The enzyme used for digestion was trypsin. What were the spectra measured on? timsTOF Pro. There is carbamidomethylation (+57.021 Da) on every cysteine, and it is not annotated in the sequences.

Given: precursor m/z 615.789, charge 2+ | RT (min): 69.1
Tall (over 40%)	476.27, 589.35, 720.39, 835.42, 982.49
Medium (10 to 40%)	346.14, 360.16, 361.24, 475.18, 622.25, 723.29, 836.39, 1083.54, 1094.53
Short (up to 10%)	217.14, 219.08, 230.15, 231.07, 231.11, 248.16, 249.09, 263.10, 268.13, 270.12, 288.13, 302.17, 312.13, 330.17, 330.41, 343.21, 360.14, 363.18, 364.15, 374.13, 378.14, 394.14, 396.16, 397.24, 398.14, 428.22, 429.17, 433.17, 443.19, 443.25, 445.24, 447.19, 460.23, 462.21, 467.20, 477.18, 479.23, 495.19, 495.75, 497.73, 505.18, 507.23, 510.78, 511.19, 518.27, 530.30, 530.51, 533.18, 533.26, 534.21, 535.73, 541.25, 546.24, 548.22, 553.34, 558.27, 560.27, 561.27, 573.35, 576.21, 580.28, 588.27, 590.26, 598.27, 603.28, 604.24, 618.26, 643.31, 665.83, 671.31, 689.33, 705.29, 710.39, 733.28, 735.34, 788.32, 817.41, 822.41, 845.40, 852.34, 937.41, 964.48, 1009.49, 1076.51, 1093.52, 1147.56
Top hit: M[+15.9949]TFDMLDLTK
Est. probability: 0.99
Modifications: oxidation on M1; Elemental formula: C53H87N11O18S2; Calculated mass: 1229.5672 Da; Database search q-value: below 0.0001; From protein: Sushi domain-containing protein (LOC110509015, A0A8C7RRS6); Location: 353-362; Observed mass: 1229.563 Da; Order taken from the database: T9-K10
Identified fragments: y2-H2O+ = 230.15, y2+ = 248.16, b2+ = 249.09, int FD = 263.10, int DLT = 330.17, int TFD-H2O = 346.14, int DML = 360.16, y3+ = 361.24, int TFD = 364.15, b3-H2O+ = 378.14, int FDM = 394.14, b3+ = 396.16, int LDLT = 443.25, b4-CH4SO+ = 447.19, int DMLD = 475.18, y4+ = 476.27, int TFDM = 495.19, int FDML = 507.23, b4+ = 511.19, y9-H2O++ = 533.26, y5+ = 589.35, y6+ = 720.39, y7-H2O+ = 817.41, y7+ = 835.42, y8-H2O+ = 964.48, y8+ = 982.49, y9+ = 1083.54